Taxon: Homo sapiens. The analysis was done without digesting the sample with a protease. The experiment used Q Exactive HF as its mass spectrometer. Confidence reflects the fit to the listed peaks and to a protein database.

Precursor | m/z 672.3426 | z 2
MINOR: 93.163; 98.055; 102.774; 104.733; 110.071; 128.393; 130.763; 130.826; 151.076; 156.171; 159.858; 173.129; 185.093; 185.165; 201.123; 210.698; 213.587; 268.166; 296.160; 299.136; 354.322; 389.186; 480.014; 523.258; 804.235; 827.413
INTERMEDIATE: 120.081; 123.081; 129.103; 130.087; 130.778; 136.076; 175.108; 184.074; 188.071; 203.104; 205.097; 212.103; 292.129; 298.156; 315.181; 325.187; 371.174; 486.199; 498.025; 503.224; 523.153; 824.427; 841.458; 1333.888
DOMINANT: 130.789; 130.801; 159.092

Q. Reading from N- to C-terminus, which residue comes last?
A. Tryptophan, i.e. W.

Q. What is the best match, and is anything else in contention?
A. {"TTWKPLNPNSW": 0.99}

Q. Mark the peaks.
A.
* 205.097 = y1 +W
* 292.129 = y2 +S
* 503.224 = y4 +PN
* 827.413 = y7 +PLN
* 203.104 = b2 +TT
* 389.186 = b3 +W
* 841.458 = b7
* 486.199 = y4-17
* 185.093 = b2-18
* 371.174 = b3-18
* 824.427 = b7-17
* 175.108 = a2
* 299.136 = int. PNS
* 325.187 = int. PLN
* 159.092 = imm. W